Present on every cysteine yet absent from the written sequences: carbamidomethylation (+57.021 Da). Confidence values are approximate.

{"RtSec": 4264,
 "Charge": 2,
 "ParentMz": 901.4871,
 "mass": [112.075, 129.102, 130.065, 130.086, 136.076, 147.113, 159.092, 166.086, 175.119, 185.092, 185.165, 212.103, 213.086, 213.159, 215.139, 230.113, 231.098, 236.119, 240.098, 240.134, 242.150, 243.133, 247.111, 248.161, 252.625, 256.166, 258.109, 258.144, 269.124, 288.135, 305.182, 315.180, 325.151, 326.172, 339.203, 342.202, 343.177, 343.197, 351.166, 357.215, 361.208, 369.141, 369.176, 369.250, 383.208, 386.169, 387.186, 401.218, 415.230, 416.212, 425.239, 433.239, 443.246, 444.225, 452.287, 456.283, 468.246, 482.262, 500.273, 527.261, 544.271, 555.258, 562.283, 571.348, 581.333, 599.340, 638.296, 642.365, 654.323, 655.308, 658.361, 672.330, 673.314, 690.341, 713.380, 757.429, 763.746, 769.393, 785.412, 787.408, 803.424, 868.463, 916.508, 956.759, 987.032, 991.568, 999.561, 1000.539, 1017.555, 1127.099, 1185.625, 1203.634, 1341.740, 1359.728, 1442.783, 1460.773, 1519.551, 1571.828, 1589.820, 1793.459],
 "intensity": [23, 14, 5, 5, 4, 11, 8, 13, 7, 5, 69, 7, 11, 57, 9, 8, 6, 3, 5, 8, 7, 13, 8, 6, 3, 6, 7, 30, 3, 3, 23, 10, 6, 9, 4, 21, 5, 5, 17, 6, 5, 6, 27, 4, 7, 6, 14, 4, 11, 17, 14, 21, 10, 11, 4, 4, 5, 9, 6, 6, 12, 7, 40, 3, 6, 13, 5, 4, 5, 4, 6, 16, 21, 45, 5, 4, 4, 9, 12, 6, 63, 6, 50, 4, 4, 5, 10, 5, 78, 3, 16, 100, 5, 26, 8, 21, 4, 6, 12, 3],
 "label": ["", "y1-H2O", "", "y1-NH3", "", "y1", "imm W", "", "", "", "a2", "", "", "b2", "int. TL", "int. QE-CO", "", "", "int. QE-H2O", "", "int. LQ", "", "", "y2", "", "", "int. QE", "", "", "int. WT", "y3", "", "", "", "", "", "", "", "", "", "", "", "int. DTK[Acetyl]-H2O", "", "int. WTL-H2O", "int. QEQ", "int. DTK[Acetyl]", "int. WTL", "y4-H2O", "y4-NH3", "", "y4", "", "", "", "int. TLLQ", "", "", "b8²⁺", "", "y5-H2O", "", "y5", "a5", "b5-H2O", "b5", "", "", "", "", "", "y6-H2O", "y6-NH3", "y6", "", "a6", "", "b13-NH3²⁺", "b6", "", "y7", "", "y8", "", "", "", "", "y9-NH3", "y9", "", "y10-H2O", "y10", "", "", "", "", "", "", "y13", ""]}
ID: VLDTK[Acetyl]WTLLQEQGTK [0.99]
Formula: C81H132N20O26 | Calculated monoisotopic mass: 1800.9622 Da | Order not shown by the fragments: V1-L2, D3-K5

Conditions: The sample was sourced from Homo sapiens. Proteins were proteolysed with trypsin. Fragmentation was carried out by HCD.